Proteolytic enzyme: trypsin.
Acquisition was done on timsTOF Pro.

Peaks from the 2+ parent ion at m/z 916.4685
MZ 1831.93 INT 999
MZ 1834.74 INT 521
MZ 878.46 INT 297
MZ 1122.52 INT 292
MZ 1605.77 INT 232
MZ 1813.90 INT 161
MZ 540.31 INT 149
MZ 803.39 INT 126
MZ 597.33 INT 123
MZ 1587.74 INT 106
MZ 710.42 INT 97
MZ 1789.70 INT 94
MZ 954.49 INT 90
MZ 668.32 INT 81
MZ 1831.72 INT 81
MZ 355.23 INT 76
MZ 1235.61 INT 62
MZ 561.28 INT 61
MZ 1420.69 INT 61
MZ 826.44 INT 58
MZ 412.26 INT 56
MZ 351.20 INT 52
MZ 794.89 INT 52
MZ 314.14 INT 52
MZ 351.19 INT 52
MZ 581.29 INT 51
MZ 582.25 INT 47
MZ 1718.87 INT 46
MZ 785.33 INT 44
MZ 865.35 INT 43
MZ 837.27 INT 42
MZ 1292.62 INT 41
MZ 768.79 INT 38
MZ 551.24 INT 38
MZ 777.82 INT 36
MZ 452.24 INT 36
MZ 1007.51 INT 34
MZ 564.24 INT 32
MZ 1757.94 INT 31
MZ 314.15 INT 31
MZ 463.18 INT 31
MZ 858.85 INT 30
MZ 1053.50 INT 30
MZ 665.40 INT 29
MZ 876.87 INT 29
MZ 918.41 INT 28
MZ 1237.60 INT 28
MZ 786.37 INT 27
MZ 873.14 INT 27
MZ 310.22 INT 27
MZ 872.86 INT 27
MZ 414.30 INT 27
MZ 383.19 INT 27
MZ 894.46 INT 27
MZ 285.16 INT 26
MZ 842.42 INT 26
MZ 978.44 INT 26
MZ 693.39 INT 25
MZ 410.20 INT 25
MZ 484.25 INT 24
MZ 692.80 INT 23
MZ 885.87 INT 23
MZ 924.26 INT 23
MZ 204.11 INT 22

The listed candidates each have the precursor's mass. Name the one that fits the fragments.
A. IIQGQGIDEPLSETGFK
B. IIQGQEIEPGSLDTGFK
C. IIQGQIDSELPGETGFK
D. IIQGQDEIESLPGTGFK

A

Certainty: 99%
Identified fragments:
ion	m/z
y3+	351.20
b3+	355.23
b4+	412.26
y4+	452.24
b5+	540.31
y5+	581.29
b6+	597.33
y6+	668.32
b7-NH3+	693.39
b7+	710.42
y15++	803.39
y8+	878.46
b9+	954.49
y9+	1007.51
y10+	1122.52
y11+	1235.61
y12+	1292.62
y13+	1420.69
y15-H2O+	1587.74
y15+	1605.77
y16+	1718.87
p+	1831.93